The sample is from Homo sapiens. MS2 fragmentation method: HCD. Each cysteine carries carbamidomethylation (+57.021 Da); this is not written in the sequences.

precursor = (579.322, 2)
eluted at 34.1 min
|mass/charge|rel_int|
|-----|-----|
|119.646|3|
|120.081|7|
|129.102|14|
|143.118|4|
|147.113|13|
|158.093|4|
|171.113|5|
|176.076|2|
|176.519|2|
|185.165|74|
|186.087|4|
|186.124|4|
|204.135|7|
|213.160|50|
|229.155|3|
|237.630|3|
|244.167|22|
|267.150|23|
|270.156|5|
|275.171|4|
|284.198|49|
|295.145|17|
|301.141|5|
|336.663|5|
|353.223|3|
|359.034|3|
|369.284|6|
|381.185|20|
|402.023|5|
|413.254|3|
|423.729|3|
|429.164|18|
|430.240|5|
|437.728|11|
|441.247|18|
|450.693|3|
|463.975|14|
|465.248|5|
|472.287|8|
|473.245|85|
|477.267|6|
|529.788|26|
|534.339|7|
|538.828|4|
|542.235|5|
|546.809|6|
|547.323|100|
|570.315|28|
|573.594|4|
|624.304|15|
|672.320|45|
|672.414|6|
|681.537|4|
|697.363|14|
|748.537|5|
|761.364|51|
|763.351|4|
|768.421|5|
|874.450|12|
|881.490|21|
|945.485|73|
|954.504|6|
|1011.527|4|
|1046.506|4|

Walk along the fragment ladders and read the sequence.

The neutral mass is 1156.629 Da for the 2+ precursor at m/z 579.322.

Beginning at water plus a proton (19.018), read the y ions from the C-terminus:
y1 147.113: +128.095 = K
y2 204.135: +57.022 = G
y3 275.171: +71.036 = A
y5 477.267: +202.096 = tentatively A + M, or T + T, order unknown
y6 624.304: +147.037 = M(+15.99)
y7 761.364: +137.060 = H
y8 874.450: +113.086 = L/I
y9 945.485: +71.035 = A
Subtracting the last y ion from MH+: 212.15 = tentatively L/I + V, order unknown

Take a proton (1.007) as the start and read the b series from the N-terminus:
b2 213.160: +212.153 = tentatively L/I + V, order unknown
b3 284.198: +71.038 = A
b5 534.339: +250.141 = tentatively H + L/I, order unknown
b? 954.504: +420.165 = unidentified residues
b? 1011.527: +57.023 = G
Spacing between the final b ion and MH+ minus water: 128.10 = K

Combined: [212.153 Da]ALHM(ox)[202.096 Da]AGK. These steps give only the mass of each gap. L = Leu or Ile.

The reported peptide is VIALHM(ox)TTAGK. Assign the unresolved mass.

- VI: calculated 212.152, observed 212.153
- TT: calculated 202.095, observed 202.096
The whole peptide comes to 1156.627 Da, against 1156.629 measured.

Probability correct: 99%
Fragment ions: y1-18 (129.102), y1 (147.113), a2 (185.165), y2-18 (186.124), y2 (204.135), b2 (213.160), y3 (275.171), b3 (284.198), y7^2 (381.185), y8^2 (437.728), y9-64^2 (441.247), y9^2 (473.245), y5 (477.267), y10^2 (529.788), b5 (534.339), precursor-64^2 (547.323), precursor-18^2 (570.315), y6 (624.304), y7-64 (697.363), y7 (761.364), y8 (874.450), y9-64 (881.490), y9 (945.485), b9 (954.504), b10 (1011.527)